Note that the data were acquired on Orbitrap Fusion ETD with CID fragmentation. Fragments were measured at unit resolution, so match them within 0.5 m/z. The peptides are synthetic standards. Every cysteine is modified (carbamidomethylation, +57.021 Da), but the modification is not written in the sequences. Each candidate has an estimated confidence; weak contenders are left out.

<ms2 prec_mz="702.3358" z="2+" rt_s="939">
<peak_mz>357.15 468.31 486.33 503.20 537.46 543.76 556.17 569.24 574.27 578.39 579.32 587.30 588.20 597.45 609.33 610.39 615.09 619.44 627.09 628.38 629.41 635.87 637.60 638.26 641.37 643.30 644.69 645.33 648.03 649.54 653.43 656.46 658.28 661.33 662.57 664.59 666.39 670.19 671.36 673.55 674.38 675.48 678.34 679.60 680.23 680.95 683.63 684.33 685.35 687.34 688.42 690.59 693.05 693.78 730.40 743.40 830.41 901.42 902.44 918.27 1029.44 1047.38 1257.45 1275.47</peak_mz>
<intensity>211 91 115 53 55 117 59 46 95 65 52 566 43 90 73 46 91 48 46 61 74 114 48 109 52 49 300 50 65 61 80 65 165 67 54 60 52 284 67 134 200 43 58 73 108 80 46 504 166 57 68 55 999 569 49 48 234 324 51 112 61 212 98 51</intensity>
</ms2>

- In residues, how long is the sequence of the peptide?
  13 residues.

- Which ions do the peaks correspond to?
  486.33 is y4, 615.09 is y5 +E, 743.40 is y6 +Q, 830.41 is y7 +S, 901.42 is y8 +A, 543.76 is y10^2 +GK, 587.30 is y11^2 +S, 644.69 is y12^2 +D, 503.20 is b5, 574.27 is b6 +A, 661.33 is b7 +S, 918.27 is b9 +QE, 1047.38 is b10 +E, 1257.45 is b12 +PL, 468.31 is y4-H2O, 635.87 is y12-H2O^2, 556.17 is b6-H2O, 643.30 is b7-H2O, 357.15 is y3 or b4-H2O, 693.05 is parent-H2O^2, 902.44 is y8 M+1

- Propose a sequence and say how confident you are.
  DDSGKASQEEPLK
Match probability: 0.99

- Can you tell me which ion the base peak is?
  m/z 693.05 is identified as parent-H2O^2, representing the whole peptide after loss of water.

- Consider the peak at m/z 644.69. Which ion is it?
  You are looking at y12^2 at m/z 644.69, which corresponds to the last 12 residues (DSGKASQEEPLK), charge 2+.

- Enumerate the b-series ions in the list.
  b5, b6, b7, b9, b10 and b12.